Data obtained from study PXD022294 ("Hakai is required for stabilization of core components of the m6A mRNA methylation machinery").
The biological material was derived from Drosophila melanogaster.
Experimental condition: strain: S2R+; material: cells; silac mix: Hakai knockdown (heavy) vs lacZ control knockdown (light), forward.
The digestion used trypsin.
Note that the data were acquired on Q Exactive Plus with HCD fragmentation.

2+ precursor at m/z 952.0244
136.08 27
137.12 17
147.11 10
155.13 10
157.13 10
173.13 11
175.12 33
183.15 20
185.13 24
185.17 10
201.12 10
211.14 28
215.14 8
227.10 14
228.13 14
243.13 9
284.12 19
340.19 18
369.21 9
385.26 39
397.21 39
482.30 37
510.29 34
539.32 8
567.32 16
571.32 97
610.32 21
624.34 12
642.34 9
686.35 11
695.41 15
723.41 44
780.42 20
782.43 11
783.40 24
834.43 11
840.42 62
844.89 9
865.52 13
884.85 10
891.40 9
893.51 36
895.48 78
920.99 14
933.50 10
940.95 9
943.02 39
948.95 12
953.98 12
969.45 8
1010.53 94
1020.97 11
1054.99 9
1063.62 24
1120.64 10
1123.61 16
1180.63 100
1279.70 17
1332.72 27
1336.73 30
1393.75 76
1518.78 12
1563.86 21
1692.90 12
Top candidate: LPEGLGGVGIGLGPN[Deamidated]GEPLR
Reliability: 0.99
Other contenders: none
Modifications: deamidation on N15 | Theoretical neutral mass: 1902.0211 Da | Precursor error: +6.9 ppm | Explained intensity: 80% | Cleavages seen: 16 of 19 | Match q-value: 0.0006 | Measured neutral mass: 1902.034 Da | Residues whose order the peaks leave open: G11-L12, G16-E17, P18-L19
Peak identities: y12 at 1180.63, y5 at 571.32, y10 at 1010.53, y19++ at 895.48, y15 at 1393.75, y8 at 840.42, b8 at 723.41, b4 at 397.21, parent-H2O++ at 943.02, y3 at 385.26, a5 at 482.30, b10 at 893.51, b5 at 510.29, y1 at 175.12, y14 at 1336.73, b2 at 211.14, b15 at 1332.72, y7 at 783.40, b12 at 1063.62, y17 at 1563.86, a2 at 183.15, b9 at 780.42, PEG internal at 284.12, b3 at 340.19, y13 at 1279.70, b6 at 567.32, y11 at 1123.61, a8 at 695.41, GLG internal at 228.13, PE internal at 227.10, a10 at 865.52, y18 at 1692.90, b17 at 1518.78, b7 at 624.34, y6 at 686.35, y17++ at 782.43, b13 at 1120.64, a4 at 369.21, a6 at 539.32